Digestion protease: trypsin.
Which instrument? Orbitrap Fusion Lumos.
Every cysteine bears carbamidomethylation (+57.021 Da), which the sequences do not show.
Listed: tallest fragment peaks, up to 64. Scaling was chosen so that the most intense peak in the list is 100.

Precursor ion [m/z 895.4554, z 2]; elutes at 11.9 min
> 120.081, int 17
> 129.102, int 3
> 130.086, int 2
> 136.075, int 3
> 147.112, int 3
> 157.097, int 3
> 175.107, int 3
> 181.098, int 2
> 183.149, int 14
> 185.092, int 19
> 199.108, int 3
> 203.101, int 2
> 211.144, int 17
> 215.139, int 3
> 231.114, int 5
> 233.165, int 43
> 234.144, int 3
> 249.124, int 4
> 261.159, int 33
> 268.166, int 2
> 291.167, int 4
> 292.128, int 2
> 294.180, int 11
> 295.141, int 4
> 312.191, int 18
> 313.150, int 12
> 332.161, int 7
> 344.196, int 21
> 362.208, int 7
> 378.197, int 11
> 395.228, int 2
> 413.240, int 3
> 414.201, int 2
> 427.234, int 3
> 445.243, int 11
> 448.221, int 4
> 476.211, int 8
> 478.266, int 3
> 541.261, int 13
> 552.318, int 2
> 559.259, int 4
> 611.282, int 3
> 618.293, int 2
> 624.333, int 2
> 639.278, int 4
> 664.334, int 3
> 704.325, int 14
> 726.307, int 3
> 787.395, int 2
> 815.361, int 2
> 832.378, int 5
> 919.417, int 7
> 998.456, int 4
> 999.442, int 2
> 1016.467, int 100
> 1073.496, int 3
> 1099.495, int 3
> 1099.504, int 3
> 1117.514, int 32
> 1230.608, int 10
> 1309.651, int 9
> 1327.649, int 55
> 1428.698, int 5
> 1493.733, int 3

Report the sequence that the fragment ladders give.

The precursor has m/z 895.4554 and charge 2+, which gives a neutral mass of 1788.896 Da.

Beginning at water plus a proton (19.018), read the y ions from the C-terminus:
y1 147.112: +128.094 = K
y2 234.144: +87.032 = S
y3 291.167: +57.023 = G
y4 378.197: +87.030 = S
y5 541.261: +163.064 = Y
y6 704.325: +163.064 = Y
y7 832.378: +128.053 = Q
y8 919.417: +87.039 = S
y9 1016.467: +97.050 = P
y10 1117.514: +101.047 = T
y11 1230.608: +113.094 = L/I
y12 1327.649: +97.041 = P
y13 1428.698: +101.049 = T
What remains between the final y ion and the whole peptide (MH+)? 361.21 = an unassigned stretch

b ladder as read from the N-terminus, with a proton (1.007) as the base:
b2 261.159: +260.152 = possibly F + L/I (order not shown)
b3 362.208: +101.049 = T

Sequence with mass gaps: [gap 260.152]TTPLTPSQYYSGSK. Leu and Ile weigh the same, so both are written L.

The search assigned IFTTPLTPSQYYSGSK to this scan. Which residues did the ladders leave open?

- IF: calculated 260.152, observed 260.152
Total: 1788.893 Da calculated, 1788.896 Da from the precursor.

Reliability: very high
Peak assignments: 120.081: F immonium; 129.102: y1-H2O; 130.086: y1-NH3; 136.075: Y immonium; 147.112: y1; 157.097: internal PS-CO; 175.107: internal TT-CO; 181.098: internal TP-H2O; 183.149: internal PL-CO; 185.092: internal PS; 199.108: internal TP; 203.101: internal TT; 211.144: internal PL; 215.139: internal LT; 231.114: internal FT-H2O; 233.165: a2; 234.144: y2; 249.124: internal FT; 261.159: b2; 291.167: y3; 292.128: internal QY; 294.180: internal TPL-H2O; 295.141: internal PSQ-H2O; 312.191: internal TPL; 313.150: internal PSQ; 344.196: b3-H2O; 362.208: b3; 378.197: y4; 413.240: internal TTPL; 414.201: internal TPSQ; 445.243: b4-H2O; 476.211: internal PSQY; 541.261: y5; 559.259: y10++; 624.333: internal PLTPSQ; 639.278: internal PSQYY; 664.334: y12++; 704.325: y6; 726.307: internal PSQYYS; 815.361: y7-NH3; 832.378: y7; 919.417: y8; 998.456: y9-H2O; 999.442: y9-NH3; 1016.467: y9; 1099.504: y10-H2O; 1117.514: y10; 1230.608: y11; 1309.651: y12-H2O; 1327.649: y12; 1428.698: y13